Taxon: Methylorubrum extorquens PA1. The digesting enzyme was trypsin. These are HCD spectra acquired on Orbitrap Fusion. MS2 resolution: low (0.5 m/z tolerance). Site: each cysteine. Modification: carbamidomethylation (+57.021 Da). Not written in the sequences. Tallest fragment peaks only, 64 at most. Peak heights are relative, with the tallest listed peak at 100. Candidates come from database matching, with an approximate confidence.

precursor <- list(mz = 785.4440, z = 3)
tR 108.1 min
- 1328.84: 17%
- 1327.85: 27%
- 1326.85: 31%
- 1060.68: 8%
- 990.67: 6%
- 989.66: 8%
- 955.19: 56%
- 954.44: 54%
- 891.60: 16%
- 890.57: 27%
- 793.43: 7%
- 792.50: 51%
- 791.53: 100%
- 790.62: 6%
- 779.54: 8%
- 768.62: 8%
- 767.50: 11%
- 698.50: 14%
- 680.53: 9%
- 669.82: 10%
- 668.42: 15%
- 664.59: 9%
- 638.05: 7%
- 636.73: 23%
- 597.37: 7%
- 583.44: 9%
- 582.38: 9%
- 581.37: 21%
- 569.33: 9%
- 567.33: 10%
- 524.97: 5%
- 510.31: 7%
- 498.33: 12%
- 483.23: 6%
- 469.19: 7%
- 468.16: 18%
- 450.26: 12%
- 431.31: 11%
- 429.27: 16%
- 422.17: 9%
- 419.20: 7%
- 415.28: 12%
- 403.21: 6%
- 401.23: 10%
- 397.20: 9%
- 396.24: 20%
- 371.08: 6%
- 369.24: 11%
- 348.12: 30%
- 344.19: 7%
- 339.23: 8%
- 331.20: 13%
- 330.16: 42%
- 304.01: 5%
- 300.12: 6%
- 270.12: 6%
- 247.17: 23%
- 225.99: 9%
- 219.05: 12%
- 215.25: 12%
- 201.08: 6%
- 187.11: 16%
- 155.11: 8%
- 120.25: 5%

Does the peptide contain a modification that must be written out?
None.

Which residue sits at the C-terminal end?
That is arginine (R).

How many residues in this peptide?
Residues: 22.

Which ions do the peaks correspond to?
215.25 b2
348.12 y5++
396.24 y6++
415.28 b4
498.33 b10++
510.31 b5-H2O
524.97 b11-H2O++
567.33 b6-H2O
583.44 b12++
680.53 y12++ or b7-H2O
698.50 b7
791.53 y6
792.50 y6 isotope
890.57 y7
891.60 y7 isotope
989.66 y8
990.67 y8 isotope
1060.68 y9

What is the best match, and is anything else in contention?
TIEALGIVPTAVEAVVPGYLWR (confidence 99%)

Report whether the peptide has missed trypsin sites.
No missed sites.

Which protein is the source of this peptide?
Complex I NDUFA9 subunit family protein (KEC54_07900, A0AAX3WLL1), residues 306 to 327; number of other genes with the same peptide: 1.